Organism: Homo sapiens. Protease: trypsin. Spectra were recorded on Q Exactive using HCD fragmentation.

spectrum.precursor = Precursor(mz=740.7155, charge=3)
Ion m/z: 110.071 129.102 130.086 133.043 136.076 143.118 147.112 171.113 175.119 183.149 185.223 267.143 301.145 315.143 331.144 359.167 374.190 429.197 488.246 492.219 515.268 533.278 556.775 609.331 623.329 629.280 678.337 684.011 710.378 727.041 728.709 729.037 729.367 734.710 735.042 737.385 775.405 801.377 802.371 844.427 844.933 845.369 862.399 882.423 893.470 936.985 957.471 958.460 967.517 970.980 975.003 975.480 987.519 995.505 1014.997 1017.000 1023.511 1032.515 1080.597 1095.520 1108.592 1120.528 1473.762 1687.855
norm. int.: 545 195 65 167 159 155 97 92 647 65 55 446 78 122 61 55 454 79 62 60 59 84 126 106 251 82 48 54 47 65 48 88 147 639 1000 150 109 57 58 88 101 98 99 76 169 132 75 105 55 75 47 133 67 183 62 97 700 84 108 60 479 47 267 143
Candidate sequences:
  GLC(+57.02)SPRPNILHLDVDSRDR [high]
PTMs: carbamidomethylation on C3
Monoisotopic mass: 2219.1229 Da
Matched intensity: 82%
Backbone bonds with an ion: 11 of 18
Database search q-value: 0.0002
Species: Homo sapiens
Observed mass: 2219.125 Da
Fragment assignments:
  110.07 imm. H
  133.04 imm. C(cam)
  143.12 a2
  171.11 b2
  175.12 y1
  267.14 y4^2+
  331.14 b3
  359.17 int DSR
  374.19 y6^2+
  488.25 y8^2+
  515.27 y4-H2O
  533.28 y4
  556.78 y9^2+
  623.33 b11^2+
  684.01 y17^3+
  729.37 y6-H2O
  734.71 precursor-H2O^3+
  735.04 precursor-NH3^3+
  737.39 b13^2+
  775.41 y13^2+
  844.43 b15^2+
  844.93 b15^2+ M+1
  845.37 y7-NH3
  862.40 y7
  882.42 b8
  893.47 y15-NH3^2+
  936.99 y16-NH3^2+
  957.47 y8-H2O
  958.46 y8-NH3
  967.52 a9
  975.48 y8
  995.51 b9
  1015.00 b18-NH3^2+
  1017.00 y17-NH3^2+
  1023.51 b18^2+
  1080.60 a10
  1095.52 y9-NH3
  1108.59 b10
  1473.76 b13
  1687.86 b15